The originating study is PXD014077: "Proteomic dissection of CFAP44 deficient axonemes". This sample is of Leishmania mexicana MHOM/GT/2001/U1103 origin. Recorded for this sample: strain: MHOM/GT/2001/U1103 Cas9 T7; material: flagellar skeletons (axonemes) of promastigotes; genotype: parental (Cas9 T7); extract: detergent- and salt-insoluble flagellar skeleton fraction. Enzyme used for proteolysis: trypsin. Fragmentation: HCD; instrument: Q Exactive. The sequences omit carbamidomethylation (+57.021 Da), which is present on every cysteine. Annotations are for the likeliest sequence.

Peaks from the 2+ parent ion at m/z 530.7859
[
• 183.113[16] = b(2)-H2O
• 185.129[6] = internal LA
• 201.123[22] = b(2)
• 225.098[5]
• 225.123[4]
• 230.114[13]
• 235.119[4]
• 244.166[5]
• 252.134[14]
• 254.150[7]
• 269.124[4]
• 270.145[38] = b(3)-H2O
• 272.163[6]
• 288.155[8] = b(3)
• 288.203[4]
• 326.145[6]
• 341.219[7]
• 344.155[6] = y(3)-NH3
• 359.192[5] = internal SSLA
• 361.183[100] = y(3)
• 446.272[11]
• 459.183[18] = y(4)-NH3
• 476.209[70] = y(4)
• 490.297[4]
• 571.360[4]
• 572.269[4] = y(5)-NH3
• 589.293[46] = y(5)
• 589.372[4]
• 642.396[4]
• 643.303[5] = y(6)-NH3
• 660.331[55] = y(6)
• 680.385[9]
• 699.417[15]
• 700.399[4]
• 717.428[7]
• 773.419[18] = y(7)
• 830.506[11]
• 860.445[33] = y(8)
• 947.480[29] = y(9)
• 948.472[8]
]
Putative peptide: LSSLALN(deam)GER
Probability: 99%
Mods: deamidation on N7
Monoisotopic mass: 1059.5560 Da
Error: +1.1 ppm
Share of listed intensity explained: 75%
Bond coverage: 7 of 9
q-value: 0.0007
Measured neutral mass: 1059.557 Da
Residues the ladder does not order: G8-R10